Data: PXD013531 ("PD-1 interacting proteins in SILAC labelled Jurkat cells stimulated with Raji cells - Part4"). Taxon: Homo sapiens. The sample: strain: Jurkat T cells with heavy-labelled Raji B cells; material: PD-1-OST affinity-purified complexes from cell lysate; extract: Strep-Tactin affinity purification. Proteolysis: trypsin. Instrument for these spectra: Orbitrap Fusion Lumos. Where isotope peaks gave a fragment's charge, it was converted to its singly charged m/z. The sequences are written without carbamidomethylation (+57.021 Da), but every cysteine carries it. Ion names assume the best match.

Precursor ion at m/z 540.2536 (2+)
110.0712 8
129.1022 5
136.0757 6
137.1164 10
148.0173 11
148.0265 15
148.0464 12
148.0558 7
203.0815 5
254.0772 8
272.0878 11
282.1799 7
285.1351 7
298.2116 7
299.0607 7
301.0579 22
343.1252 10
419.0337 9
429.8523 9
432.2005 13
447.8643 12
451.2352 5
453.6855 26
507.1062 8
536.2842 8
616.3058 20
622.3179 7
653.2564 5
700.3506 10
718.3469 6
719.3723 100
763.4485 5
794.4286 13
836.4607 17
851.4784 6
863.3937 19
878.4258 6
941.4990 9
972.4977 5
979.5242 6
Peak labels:
  272.0878 b3-H2O
  343.1252 b4-H2O
  622.3179 y6
  719.3723 y7
Shortlist:
  DSSAPGGPPER[Label:13C(6)15N(4)]	uncertain, 60%